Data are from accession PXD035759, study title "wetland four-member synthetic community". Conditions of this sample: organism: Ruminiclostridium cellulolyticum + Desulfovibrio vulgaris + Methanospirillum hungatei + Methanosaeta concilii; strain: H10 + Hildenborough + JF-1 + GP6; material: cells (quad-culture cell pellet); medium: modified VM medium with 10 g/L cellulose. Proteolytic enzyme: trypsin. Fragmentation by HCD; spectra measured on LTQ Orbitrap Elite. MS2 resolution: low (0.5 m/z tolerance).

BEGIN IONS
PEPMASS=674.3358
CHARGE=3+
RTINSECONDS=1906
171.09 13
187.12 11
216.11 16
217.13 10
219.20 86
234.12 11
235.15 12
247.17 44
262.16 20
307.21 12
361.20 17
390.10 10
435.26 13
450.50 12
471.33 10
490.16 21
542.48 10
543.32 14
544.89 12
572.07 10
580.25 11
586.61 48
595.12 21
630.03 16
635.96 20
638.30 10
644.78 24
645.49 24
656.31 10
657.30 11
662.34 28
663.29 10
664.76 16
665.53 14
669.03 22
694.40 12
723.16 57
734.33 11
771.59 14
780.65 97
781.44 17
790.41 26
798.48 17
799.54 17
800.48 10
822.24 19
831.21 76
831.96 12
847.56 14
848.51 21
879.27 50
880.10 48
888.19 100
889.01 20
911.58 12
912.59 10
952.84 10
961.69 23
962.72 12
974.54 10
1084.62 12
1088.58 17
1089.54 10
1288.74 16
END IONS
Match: VFNTDGVSINALKGDNNDK
Posterior probability: 99%
Could also be: n/a
Modifications: none
Theoretical neutral mass: 2019.9861 Da
Backbone bonds with an ion: 13 of 18
Specificity: one end was not made by the enzyme
Assigned peaks: 219.20 (a2), 247.17 (b2), 262.16 (y2), 361.20 (b3), 490.16 (y4), 544.89 (y10 2+), 644.78 (y12 2+), 662.34 (y6), 663.29 (y6 M+1), 694.40 (y13 2+), 723.16 (y14 2+), 771.59 (y15-H2O 2+), 780.65 (y15 2+), 790.41 (y7), 831.21 (y16 2+), 888.19 (y17 2+), 961.69 (y18 2+), 974.54 (y9), 1088.58 (y10), 1089.54 (y10 M+1), 1288.74 (y12)